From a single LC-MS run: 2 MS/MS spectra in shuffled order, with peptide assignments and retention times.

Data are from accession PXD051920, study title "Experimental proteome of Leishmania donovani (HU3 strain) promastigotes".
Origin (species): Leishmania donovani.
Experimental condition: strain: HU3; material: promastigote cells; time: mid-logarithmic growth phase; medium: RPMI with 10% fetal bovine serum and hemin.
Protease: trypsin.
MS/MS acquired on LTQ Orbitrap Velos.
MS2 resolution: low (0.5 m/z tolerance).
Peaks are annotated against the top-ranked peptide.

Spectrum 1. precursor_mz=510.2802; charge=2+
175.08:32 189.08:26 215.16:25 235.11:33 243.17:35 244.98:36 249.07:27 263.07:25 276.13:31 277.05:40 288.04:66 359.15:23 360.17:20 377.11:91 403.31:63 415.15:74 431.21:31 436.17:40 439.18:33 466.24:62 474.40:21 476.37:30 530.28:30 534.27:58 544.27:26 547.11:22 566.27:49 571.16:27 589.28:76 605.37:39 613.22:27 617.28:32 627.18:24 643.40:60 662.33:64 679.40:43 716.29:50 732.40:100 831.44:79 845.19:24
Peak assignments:
| m/z | ion |
|---|---|
| 189.08 | b2 |
| 276.13 | y2 |
| 288.04 | b3 |
| 359.15 | y3-H2O |
| 377.11 | y3 |
| 431.21 | b4 |
| 476.37 | y4 |
| 544.27 | b5 |
| 589.28 | y5 |
| 643.40 | b6 |
| 732.40 | y6 |
| 831.44 | y7 |
Peptide: GMVE[Methyl]IVTEK
P(correct): 0.90
Other contenders: none
tR = 85.3 min

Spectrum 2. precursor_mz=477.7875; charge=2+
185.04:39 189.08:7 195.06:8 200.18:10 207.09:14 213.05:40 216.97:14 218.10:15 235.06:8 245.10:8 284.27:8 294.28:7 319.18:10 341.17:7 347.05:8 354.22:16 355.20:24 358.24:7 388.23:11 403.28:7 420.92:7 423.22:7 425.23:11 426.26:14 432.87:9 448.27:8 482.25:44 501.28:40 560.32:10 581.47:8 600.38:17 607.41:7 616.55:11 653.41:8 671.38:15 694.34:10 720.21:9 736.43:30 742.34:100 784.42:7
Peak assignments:
| m/z | ion |
|---|---|
| 185.04 | a2 |
| 195.06 | b2-H2O |
| 213.05 | b2 |
| 284.27 | b3 |
| 341.17 | y3-NH3 |
| 355.20 | b4 |
| 358.24 | y3 |
| 501.28 | y4 |
| 600.38 | y5 |
| 653.41 | y6-H2O |
| 671.38 | y6 |
| 694.34 | b7-NH3 |
| 742.34 | y7 |
Peptide: VIAAVE[Methyl]NPK
P(correct): 0.90
Other contenders: none
tR = 51.6 min